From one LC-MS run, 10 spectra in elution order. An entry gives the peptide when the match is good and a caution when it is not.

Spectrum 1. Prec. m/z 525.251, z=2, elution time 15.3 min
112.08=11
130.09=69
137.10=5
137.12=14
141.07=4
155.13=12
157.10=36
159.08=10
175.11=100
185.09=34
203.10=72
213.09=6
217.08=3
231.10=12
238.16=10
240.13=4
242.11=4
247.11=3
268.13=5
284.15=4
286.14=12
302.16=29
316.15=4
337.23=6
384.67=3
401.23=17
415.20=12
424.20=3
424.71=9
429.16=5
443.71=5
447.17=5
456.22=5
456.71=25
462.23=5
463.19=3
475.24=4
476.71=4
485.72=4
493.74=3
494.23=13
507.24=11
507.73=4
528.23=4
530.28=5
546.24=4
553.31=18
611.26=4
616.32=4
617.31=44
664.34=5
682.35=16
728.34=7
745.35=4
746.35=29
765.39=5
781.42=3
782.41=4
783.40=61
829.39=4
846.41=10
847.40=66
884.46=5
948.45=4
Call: not identified
Measured neutral mass: 1048.487 Da

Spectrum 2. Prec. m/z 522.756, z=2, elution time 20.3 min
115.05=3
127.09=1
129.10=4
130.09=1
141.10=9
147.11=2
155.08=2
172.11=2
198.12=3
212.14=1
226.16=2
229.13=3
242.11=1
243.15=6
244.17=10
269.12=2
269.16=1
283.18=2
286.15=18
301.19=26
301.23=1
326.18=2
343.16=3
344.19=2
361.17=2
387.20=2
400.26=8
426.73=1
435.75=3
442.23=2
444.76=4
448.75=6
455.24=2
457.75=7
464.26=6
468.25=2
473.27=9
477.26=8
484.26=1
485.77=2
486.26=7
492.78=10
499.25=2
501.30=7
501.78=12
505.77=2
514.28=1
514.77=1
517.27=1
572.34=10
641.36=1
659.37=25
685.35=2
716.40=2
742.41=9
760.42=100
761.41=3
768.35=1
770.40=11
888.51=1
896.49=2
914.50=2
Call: not identified
Measured neutral mass: 1043.497 Da

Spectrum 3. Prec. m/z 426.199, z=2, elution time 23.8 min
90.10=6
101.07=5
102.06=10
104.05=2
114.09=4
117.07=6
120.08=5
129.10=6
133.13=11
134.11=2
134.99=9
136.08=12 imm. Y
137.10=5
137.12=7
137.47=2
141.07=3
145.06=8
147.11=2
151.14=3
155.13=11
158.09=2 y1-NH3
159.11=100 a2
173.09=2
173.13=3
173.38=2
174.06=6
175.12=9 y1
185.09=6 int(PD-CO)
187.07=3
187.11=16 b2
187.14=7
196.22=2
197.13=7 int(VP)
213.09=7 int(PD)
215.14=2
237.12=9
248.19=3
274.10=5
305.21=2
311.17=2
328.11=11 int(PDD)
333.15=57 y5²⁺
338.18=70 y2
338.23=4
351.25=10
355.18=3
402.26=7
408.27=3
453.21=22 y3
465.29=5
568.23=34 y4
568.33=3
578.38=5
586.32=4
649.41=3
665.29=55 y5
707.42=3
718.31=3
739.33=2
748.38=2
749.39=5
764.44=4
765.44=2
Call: SVPDDYR 80%
Measured neutral mass: 850.383 Da

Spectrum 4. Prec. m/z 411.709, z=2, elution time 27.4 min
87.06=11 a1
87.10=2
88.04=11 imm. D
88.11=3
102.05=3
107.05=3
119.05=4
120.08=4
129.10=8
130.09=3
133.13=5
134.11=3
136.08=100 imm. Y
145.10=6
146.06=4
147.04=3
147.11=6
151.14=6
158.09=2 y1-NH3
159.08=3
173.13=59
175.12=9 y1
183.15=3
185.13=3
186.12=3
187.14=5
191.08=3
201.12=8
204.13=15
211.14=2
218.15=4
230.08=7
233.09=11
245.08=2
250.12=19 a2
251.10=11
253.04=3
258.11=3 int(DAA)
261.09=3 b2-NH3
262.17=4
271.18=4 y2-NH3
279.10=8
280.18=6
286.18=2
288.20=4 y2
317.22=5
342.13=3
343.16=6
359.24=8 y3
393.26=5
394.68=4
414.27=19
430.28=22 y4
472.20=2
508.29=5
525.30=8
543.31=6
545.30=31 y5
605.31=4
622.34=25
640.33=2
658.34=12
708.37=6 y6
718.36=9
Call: NYDAALR 98%
Theoretical neutral mass: 821.4032 Da
Share of listed intensity explained: 41%
Measured neutral mass: 821.403 Da
Stretches of unproven order: none

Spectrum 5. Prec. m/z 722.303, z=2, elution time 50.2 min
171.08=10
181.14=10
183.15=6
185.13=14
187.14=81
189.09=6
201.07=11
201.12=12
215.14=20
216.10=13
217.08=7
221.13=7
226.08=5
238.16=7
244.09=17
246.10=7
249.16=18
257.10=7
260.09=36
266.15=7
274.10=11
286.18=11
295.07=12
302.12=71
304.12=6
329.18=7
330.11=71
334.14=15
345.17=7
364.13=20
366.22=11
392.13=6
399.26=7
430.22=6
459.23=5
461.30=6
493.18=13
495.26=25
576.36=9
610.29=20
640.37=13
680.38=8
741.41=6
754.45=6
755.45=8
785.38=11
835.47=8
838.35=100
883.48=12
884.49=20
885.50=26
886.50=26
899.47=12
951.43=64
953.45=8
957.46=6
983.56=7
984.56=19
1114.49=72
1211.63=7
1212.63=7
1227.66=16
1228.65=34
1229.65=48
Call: none found
Measured neutral mass: 1442.591 Da

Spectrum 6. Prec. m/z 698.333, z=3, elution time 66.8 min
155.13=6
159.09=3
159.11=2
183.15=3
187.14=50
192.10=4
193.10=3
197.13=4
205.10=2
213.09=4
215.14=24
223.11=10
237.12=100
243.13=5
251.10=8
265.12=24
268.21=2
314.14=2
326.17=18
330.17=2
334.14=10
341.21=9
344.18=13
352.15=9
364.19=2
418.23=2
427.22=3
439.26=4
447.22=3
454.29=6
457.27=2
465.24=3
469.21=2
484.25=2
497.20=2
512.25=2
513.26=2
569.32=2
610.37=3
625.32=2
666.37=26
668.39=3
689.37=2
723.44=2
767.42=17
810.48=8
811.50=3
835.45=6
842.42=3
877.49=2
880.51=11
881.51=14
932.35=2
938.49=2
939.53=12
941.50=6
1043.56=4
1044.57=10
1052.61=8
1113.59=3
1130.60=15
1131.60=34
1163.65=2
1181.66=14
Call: no peptide assigned
Measured neutral mass: 2091.977 Da

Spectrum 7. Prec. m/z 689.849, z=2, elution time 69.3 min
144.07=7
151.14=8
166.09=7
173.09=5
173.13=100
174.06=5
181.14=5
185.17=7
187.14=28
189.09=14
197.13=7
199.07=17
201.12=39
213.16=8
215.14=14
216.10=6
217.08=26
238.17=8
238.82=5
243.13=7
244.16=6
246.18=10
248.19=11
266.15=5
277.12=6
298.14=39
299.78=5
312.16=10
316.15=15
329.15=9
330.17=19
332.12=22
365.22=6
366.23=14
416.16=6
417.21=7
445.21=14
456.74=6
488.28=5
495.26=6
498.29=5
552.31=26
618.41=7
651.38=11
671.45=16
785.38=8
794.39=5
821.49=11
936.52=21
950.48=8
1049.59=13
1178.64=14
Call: unknown
Measured neutral mass: 1377.683 Da

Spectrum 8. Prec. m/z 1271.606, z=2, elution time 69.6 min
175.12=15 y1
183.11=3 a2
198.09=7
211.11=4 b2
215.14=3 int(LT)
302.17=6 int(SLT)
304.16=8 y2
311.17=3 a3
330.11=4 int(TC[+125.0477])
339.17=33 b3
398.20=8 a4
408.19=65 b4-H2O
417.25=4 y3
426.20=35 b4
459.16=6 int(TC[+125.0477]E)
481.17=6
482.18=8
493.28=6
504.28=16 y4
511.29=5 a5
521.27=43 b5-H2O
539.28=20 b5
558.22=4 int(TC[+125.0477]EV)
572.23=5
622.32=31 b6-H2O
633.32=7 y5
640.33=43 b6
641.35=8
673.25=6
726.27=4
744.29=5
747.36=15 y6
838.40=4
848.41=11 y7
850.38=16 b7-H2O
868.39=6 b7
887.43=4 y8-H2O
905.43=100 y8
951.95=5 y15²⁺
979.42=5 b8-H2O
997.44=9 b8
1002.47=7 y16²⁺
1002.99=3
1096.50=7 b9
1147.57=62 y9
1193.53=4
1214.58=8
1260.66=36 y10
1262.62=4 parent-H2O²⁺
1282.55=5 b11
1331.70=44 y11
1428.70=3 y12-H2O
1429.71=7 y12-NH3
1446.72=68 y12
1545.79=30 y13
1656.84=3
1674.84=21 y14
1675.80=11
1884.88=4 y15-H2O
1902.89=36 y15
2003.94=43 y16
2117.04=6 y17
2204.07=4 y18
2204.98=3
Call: [-17.0265]-QVQSLTC[+125.0477]EVDALK[+114.0429]GTNESLER 90%
Measured neutral mass: 2541.197 Da

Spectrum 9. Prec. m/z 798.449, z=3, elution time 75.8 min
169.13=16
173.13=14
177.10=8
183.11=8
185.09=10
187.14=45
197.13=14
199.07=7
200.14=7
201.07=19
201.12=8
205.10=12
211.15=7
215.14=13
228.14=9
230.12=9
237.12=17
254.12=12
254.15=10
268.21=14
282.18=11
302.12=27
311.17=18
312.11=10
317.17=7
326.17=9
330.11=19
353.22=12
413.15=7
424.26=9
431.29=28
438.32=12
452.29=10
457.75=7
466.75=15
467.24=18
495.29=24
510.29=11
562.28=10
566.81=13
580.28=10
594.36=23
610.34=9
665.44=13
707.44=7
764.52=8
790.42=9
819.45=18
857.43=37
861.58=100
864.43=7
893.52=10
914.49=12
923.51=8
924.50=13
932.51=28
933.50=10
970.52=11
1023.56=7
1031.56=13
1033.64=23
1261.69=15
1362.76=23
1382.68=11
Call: unassigned
Measured neutral mass: 2392.325 Da

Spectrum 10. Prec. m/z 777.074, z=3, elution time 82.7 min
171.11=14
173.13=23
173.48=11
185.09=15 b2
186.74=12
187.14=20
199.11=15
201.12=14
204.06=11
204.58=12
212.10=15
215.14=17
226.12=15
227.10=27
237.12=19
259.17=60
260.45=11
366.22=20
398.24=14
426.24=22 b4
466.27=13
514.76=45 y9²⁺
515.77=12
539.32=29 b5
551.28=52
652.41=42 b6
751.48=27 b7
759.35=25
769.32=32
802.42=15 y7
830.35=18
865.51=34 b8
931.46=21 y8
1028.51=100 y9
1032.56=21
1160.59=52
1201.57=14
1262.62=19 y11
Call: SPQLILVNMASFPEC[+125.0477]TAAAIK 90%
Measured neutral mass: 2328.200 Da

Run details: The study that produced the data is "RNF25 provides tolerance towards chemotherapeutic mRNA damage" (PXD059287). In terms of species, the sample is from Homo sapiens. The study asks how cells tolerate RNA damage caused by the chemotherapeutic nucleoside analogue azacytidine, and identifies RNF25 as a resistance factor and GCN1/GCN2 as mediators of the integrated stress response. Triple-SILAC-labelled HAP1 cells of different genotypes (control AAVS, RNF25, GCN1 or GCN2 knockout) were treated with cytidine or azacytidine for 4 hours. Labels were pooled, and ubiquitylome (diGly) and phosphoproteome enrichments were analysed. Sample conditions: strain: HAP1; material: cells; dose: 5 µM; time: 4 hours; extract: diGly (ubiquitin remnant) peptide enrichment. The peptides result from digestion with trypsin. Note that the data were acquired on Q Exactive Plus with HCD fragmentation.